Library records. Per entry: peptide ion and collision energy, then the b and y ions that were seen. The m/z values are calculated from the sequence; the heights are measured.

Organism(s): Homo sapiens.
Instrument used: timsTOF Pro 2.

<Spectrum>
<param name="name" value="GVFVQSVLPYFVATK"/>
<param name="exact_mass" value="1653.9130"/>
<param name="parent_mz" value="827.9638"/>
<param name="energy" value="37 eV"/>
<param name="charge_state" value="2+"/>
<mz>304.166 403.234 531.293 565.334 618.325 717.393 825.451 830.477 938.535 1037.603 1090.593 1124.635 1252.694</mz>
<intensity>43 91 73 41 48 60 68 52 79 59 71 100 52</intensity>
<ion>"b3" "b4" "b5" "y5" "b6" "b7" "y7" "b8" "y8" "y9" "b10" "y10" "y11"</ion>
</Spectrum>

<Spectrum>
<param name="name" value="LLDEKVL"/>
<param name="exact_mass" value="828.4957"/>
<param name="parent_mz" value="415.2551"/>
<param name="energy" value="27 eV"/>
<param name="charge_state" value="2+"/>
<mz>342.202 359.265 471.245 603.335 716.419</mz>
<intensity>38 38 37 4 100</intensity>
<ion>"b3" "y3" "b4" "y5" "y6"</ion>
</Spectrum>

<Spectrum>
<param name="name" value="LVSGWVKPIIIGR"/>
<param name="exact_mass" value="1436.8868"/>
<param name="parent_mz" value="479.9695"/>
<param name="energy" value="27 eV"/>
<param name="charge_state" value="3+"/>
<mz>345.224 398.774 458.309 541.348 569.858 571.393 613.374 662.909 668.445 796.540 895.609 980.593 1138.709</mz>
<intensity>28 49 18 29 42 25 55 42 100 27 29 22 24</intensity>
<ion>"y3" "y7++" "y4" "y9++" "y10++" "y5" "y11++" "y12++" "y6" "y7" "y8" "b9" "y10"</ion>
</Spectrum>